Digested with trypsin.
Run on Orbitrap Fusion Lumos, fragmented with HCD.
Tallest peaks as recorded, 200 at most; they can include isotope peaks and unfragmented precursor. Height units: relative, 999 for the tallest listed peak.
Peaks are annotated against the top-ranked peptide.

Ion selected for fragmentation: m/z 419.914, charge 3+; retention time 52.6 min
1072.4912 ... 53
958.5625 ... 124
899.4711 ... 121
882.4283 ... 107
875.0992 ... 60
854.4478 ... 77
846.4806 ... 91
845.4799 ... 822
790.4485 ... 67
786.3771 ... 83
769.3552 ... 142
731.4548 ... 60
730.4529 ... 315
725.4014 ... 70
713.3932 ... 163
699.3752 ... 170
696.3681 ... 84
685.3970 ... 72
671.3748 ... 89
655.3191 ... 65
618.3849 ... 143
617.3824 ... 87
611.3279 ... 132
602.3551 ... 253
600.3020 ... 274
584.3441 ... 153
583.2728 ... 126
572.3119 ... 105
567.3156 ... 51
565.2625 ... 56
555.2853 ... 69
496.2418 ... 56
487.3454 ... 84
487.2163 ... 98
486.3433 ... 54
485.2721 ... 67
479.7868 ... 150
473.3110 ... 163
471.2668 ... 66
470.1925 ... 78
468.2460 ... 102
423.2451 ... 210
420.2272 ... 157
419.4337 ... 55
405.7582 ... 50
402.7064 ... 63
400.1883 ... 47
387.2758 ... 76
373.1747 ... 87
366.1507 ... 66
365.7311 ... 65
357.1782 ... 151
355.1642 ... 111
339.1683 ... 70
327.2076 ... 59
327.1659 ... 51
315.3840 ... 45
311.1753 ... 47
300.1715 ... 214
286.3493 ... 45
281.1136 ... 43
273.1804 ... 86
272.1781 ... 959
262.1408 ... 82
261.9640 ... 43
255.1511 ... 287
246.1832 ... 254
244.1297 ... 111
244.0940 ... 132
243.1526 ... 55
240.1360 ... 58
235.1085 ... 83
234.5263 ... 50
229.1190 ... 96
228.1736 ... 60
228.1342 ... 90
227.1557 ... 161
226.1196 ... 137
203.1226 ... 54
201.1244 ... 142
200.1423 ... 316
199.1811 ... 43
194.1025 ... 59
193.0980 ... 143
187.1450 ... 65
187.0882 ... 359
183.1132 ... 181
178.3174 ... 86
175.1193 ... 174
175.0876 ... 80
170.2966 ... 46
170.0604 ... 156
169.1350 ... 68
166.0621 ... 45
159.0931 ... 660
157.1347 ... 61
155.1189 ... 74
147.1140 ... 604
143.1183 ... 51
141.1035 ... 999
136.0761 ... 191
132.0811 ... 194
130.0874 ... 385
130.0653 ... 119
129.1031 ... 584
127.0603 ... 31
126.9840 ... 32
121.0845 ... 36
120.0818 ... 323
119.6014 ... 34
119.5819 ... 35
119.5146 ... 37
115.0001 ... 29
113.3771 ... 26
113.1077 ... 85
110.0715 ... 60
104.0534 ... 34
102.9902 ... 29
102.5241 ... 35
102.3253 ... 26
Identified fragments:
147.1140,y1 +K
246.1832,y2 +V
473.3110,y4 +NI
602.3551,y5 +E
730.4529,y6 +K
365.7311,y6²⁺
845.4799,y7 +D
423.2451,y7²⁺
958.5625,y8 +I
479.7868,y8²⁺
300.1715,b2 +LW
899.4711,b7
129.1031,y1-H2O
130.0874,y1-NH3
228.1736,y2-H2O
584.3441,y5-H2O
471.2668,y8-NH3²⁺
272.1781,a2
327.2076,internal NIV
339.1683,internal ENI-H2O
355.1642,internal DKE-H2O
357.1782,internal ENI
373.1747,internal DKE
485.2721,internal KENI
487.2163,internal DKEN
159.0931,imm. W
273.1804,a2 isotope
731.4548,y6 isotope
846.4806,y7 isotope
Peptide call: LWIDKENIVK
Estimated confidence: very strong, 99%
Other candidates: nothing close
Share of listed intensity explained: 43% | Bond coverage: 8 of 9 | Residues whose order the peaks leave open: L1-W2